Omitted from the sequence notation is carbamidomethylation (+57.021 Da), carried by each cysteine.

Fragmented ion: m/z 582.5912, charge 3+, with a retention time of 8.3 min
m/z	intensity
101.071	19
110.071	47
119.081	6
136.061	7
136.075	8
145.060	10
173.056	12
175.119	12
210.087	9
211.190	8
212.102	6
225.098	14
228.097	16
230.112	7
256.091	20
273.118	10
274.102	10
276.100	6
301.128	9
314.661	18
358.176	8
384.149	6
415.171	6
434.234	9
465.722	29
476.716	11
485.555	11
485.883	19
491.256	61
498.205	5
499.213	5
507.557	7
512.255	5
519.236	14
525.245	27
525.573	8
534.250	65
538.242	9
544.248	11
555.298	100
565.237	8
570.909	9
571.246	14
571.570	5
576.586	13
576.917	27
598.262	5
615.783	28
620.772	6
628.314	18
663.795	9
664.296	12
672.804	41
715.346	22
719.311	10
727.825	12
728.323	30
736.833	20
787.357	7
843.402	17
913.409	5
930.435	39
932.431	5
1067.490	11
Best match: DGTQNYHSQSHGSATR, 0.99
PTMs: none; Elemental formula: C69H104N26O28; Precursor mass error: +0.2 ppm; Intensity explained: 70%; Bonds covered: 13 of 15
Peak assignments:
175.119: y1
434.234: y4
491.256: y5
628.314: y6
314.661: y6^2
715.346: y7
358.176: y7^2
843.402: y8
930.435: y9
465.722: y9^2
1067.490: y10
534.250: y10^2
615.783: y11^2
672.804: y12^2
736.833: y13^2
787.357: y14^2
544.248: y15^3
173.056: b2
274.102: b3
913.409: y9-NH3
525.245: y10-H2O^2
663.795: y12-H2O^2
664.296: y12-NH3^2
727.825: y13-H2O^2
728.323: y13-NH3^2
256.091: b3-H2O
384.149: b4-H2O
145.060: a2
576.586: precursor-H2O^3
576.917: precursor-NH3^3
212.102: int(TQ-H2O)
225.098: int(HS)
230.112: int(TQ)
301.128: int(YH)
415.171: int(NYH)
101.071: imm. Q
110.071: imm. H
136.075: imm. Y

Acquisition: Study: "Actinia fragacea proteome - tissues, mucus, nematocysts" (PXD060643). The sample material stems from Actinia fragacea. SDT lysis with sonication (tissues homogenised), FASP with trypsin digestion, C18 desalting; nano-LC-MS/MS on PepMap C18 column, Q Exactive HF, positive mode, data-dependent top-15 acquisition. The sample: material: nematocysts; extract: SDT buffer protein extract, trypsin digest. Digest: trypsin. Instrument used: Q Exactive HF.